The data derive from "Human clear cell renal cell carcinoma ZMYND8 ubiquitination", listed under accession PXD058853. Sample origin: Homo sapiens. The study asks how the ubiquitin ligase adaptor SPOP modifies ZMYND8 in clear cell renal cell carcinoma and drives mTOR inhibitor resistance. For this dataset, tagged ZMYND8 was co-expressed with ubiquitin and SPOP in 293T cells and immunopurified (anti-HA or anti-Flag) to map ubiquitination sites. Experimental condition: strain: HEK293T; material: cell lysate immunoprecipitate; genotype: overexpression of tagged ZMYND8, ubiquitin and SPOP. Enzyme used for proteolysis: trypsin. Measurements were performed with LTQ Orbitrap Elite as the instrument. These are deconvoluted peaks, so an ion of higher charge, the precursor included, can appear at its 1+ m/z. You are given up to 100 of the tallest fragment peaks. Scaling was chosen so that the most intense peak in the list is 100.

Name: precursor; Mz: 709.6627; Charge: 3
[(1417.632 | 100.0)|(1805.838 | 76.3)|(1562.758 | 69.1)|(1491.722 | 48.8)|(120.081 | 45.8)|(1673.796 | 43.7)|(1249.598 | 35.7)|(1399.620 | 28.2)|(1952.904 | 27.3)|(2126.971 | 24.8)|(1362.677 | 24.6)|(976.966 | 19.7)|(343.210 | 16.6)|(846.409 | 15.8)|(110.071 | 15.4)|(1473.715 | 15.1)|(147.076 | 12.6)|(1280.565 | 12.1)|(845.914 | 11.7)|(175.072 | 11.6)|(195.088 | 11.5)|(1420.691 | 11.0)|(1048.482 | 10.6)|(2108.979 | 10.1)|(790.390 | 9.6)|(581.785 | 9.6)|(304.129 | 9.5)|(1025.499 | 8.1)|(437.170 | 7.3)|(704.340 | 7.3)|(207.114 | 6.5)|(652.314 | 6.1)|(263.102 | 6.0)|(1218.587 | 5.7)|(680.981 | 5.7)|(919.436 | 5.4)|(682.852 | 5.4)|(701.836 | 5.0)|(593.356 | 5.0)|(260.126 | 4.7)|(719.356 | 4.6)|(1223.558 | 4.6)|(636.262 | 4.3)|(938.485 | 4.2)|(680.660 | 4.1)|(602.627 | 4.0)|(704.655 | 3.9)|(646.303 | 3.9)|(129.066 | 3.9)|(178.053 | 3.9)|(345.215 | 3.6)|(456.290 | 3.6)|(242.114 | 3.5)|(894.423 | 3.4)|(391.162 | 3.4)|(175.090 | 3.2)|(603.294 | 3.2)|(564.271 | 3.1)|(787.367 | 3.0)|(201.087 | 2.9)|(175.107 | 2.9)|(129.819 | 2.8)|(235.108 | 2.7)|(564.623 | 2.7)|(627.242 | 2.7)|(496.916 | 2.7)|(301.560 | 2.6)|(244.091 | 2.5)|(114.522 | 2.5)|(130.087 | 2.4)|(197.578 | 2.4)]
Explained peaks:
* 110.071 = imm H
* 120.081 = imm F
* 147.076 = a2
* 175.072 = b2
* 201.087 = int(AE)
* 207.114 = int(SF-CO)
* 235.108 = int(SF)
* 244.091 = int(DQ)
* 263.102 = int(FD)
* 304.129 = b3-H2O
* 343.210 = y3
* 391.162 = int(FDQ)
* 437.170 = b4
* 456.290 = y4
* 581.785 = y10++
* 593.356 = y5
* 636.262 = b6
* 845.914 = y15++
* 846.409 = y15++ isotope
* 894.423 = y16-H2O++
* 938.485 = y8
* 976.966 = y17++
* 1025.499 = y9
* 1249.598 = y11
* 1362.677 = y12
* 1473.715 = y13-H2O
* 1491.722 = y13
* 1562.758 = y14
* 1673.796 = y15-NH3
* 1805.838 = y16
* 1952.904 = y17
* 2126.971 = precursor
Peptide: SSFDQAEISHSESEHLPAR (99%)
Calculated mass: 2125.9665 Da | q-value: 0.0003 | Protein: Large subunit GTPase 1 homolog (LSG1, Q9H089) | Protein positions: 271-289 | Observed mass: 2125.966 Da | Cleavage: one end was not made by the enzyme | Order taken from the database: E12-E14, P17-R19